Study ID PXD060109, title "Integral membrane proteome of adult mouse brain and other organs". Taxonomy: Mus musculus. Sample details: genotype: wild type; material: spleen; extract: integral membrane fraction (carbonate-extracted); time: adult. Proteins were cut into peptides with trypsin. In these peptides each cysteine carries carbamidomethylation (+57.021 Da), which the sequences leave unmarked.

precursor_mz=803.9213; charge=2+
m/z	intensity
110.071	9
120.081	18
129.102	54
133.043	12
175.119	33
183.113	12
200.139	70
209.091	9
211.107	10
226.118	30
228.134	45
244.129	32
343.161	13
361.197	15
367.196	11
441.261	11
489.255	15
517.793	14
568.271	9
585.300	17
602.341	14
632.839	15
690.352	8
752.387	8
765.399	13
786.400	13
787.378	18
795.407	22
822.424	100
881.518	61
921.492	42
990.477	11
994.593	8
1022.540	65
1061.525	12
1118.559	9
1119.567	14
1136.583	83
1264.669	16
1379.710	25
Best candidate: NLDKNTVGYLQWR 0.99
Modified residues: none | Error: +1.1 ppm | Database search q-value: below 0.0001 | Protein match: DnaJ homolog subfamily C member 11 (Dnajc11, Q5U458) | Position in protein: 261-273 | Species: Mus musculus | Neutral mass: 1605.828 Da
Fragment matches: {"y1": 175.12, "a2": 200.14, "b2-NH3": 211.11, "b2": 228.13, "int DK": 244.13, "b3": 343.16, "y2": 361.20, "y3": 489.26, "b5-NH3": 568.27, "b5": 585.30, "y4": 602.34, "y10 2+": 632.84, "y11 2+": 690.35, "y5": 765.40, "prec-NH3 2+": 795.41, "y6": 822.42, "y7": 921.49, "y8": 1022.54, "y9-H2O": 1118.56, "y9-NH3": 1119.57, "y9": 1136.58, "y10": 1264.67, "y11": 1379.71}